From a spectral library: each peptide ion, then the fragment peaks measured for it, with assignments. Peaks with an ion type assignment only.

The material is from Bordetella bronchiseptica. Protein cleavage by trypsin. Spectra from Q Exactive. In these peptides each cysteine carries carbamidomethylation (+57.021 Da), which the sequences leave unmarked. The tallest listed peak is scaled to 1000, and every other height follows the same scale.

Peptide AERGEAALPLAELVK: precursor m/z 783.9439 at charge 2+
102.055: 207 imm(E)
129.103: 677 y1-H2O
130.086: 354 y1-NH3
147.113: 553 y1
173.093: 122 a2
201.087: 303 b2
228.171: 79 y2-H2O
246.181: 363 y2
282.181: 243 ALP internal
359.263: 128 y3
411.223: 341 PLAE internal
448.232: 247 b9^2
504.773: 82 b10^2
540.295: 87 b11^2
543.255: 80 b5
668.300: 79 b7-NH3
685.324: 135 b7
769.484: 157 y7
798.406: 1000 b8
1079.572: 147 b11
1180.637: 93 a12
1208.629: 640 b12
1321.708: 190 b13
1392.774: 139 a14
1420.774: 100 b14
Conf.: near certain

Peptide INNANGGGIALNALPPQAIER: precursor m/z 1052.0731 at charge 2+
175.119: 128 y1
186.088: 32 NA internal
211.107: 27 b2-NH3
228.134: 65 b2
229.093: 31 NN internal
285.157: 30 GGGI internal
300.131: 39 NNA internal
304.163: 45 y2
325.151: 22 b3-NH3
342.178: 51 b3
413.214: 30 b4
417.247: 25 y3
488.282: 23 y4
567.251: 33 b6-NH3
584.280: 22 b6
624.272: 28 b7-NH3
681.294: 46 b8-NH3
713.397: 76 y6
793.423: 72 y7-NH3
810.448: 1000 y7
865.418: 37 b10-NH3
923.536: 93 y8
994.569: 81 y9
1108.616: 103 y10
1221.702: 63 y11
1292.740: 165 y12
1462.832: 33 y14
1519.849: 35 y15
1576.871: 60 y16
Conf.: near certain